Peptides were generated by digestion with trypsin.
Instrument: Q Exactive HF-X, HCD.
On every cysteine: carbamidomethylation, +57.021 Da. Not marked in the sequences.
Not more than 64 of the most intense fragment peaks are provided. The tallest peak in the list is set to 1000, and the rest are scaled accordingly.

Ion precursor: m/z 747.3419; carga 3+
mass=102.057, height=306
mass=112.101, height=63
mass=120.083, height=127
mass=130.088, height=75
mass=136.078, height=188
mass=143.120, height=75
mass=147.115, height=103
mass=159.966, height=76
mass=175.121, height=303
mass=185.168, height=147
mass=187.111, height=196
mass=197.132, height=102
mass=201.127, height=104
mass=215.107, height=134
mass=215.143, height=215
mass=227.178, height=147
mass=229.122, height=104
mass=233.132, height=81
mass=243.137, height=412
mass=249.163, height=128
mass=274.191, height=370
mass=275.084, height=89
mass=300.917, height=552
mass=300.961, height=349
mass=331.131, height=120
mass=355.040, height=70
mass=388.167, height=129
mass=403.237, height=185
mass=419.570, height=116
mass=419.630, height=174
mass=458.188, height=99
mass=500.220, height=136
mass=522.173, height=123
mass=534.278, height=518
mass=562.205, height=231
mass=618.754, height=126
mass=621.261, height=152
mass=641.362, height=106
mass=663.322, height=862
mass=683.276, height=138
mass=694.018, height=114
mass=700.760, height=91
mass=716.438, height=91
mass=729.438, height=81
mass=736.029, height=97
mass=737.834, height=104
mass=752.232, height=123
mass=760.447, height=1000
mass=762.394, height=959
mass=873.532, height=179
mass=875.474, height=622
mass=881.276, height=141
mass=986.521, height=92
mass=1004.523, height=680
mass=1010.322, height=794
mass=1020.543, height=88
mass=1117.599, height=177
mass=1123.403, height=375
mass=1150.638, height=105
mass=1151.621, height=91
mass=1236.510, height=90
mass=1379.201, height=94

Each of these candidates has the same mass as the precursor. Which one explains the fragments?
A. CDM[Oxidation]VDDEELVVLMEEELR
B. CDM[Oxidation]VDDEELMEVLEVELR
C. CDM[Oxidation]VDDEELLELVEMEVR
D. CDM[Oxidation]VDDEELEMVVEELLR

C; CDM[Oxidation]VDDEELLELVEMEVR. Count the b and y ions that match: 7 for A, 7 for B, 14 for C and 7 for D.

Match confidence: 99%
What each peak is: imm E 102.057 | y1 175.121 | int. VD-CO 187.111 | int. VE-CO 201.127 | int. VD 215.107 | int. EL-CO 215.143 | int. LL 227.178 | int. VE 229.122 | int. EL 243.137 | y2 274.191 | y3 403.237 | b4 522.173 | y4 534.278 | y5 663.322 | b6 752.232 | y6 762.394 | y7 875.474 | b7 881.276 | y8-H2O 986.521 | y8 1004.523 | b8 1010.322 | y9 1117.599 | b9 1123.403